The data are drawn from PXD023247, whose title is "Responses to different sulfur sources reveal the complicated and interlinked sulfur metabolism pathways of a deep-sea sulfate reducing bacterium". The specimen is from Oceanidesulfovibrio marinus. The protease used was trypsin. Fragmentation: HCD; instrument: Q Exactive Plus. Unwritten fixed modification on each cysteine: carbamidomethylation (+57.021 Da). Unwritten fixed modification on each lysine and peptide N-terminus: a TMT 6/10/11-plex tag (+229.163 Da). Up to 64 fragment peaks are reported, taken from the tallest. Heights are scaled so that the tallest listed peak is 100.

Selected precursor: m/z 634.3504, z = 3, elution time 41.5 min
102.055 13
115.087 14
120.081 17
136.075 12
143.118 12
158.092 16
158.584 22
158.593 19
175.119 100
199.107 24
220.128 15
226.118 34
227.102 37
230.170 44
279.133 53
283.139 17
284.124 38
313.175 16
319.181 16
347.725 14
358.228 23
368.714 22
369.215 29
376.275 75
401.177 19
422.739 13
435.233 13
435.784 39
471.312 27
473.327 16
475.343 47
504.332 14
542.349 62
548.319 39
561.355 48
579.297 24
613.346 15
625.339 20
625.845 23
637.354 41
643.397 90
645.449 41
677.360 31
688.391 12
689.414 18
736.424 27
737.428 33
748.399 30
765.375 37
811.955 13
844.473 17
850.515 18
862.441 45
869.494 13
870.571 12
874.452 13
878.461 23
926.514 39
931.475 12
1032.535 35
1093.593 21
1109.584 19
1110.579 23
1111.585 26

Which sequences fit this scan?
QLATPEGLNAELRPY
Match probability: 0.99

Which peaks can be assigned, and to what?
m/z 643.397: b4
m/z 542.349: b3
m/z 279.133: y2
m/z 862.441: y7
m/z 230.170: whole tag
m/z 548.319: y4
m/z 926.514: b7
m/z 284.124: internal-PEG
m/z 677.360: y5
m/z 748.399: y6
m/z 471.312: b2
m/z 358.228: b1
m/z 435.233: y3
m/z 869.494: b6
m/z 811.955: b13++
m/z 102.055: imm(E)
m/z 136.075: imm(Y)

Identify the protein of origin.
ATP-dependent helicase (DQK91_13335, A0A6P1ZEV6), residues 596 to 610.

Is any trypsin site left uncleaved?
Count: 0.

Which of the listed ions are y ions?
y2, y3, y4, y5, y6 and y7.